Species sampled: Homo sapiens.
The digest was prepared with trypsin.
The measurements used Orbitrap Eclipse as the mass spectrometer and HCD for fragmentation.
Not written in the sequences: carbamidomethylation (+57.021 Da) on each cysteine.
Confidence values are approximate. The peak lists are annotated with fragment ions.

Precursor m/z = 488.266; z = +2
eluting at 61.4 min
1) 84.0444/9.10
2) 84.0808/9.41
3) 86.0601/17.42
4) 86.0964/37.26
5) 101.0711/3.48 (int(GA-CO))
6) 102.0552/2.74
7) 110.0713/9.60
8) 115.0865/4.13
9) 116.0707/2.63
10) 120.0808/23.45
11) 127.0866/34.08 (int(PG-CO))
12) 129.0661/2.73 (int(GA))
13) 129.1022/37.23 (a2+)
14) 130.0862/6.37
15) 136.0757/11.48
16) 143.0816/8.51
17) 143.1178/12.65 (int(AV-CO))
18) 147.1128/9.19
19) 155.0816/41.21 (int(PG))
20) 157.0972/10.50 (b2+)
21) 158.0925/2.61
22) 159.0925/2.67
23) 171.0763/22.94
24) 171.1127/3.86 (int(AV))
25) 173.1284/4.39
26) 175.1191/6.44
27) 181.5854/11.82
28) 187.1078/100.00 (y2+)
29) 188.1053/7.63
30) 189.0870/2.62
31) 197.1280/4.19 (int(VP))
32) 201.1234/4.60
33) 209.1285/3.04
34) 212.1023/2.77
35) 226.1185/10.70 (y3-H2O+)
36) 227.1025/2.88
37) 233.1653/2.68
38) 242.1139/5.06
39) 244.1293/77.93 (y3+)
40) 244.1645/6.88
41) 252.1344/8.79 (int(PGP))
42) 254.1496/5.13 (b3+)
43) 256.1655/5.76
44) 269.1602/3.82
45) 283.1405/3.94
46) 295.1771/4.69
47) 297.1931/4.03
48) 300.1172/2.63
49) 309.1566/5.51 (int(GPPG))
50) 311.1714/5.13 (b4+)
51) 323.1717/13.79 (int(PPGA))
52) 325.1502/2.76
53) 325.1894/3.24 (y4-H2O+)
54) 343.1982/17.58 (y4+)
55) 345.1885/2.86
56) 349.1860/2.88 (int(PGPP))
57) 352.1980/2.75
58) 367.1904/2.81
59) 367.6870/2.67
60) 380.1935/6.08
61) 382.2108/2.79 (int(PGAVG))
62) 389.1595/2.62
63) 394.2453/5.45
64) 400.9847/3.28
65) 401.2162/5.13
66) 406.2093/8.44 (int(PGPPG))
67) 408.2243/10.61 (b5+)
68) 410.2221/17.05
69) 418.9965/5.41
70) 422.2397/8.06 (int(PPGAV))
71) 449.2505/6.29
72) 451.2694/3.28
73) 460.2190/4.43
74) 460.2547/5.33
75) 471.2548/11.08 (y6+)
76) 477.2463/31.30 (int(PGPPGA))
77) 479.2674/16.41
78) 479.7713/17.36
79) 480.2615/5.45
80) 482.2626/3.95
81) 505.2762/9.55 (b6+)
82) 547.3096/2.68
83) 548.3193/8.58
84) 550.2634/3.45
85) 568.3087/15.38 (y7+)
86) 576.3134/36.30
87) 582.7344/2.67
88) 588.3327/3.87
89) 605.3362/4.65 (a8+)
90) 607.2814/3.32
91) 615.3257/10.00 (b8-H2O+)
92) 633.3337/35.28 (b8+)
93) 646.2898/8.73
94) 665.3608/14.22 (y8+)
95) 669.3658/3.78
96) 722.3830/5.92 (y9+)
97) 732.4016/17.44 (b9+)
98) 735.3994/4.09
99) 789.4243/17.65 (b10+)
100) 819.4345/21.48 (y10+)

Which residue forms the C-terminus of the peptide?
That is alanine (A).

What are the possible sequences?
GVPGPPGAVGPA [firm, 99%]

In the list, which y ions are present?
y2, y3, y4, y6, y7, y8, y9 and y10.

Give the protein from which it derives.
Collagen alpha-1(I) chain (COL1A1, P02452), residues 599 to 610.

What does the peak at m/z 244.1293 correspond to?
m/z 244.1293 corresponds to y3+, i.e. the last 3 residues (GPA), charge 1+.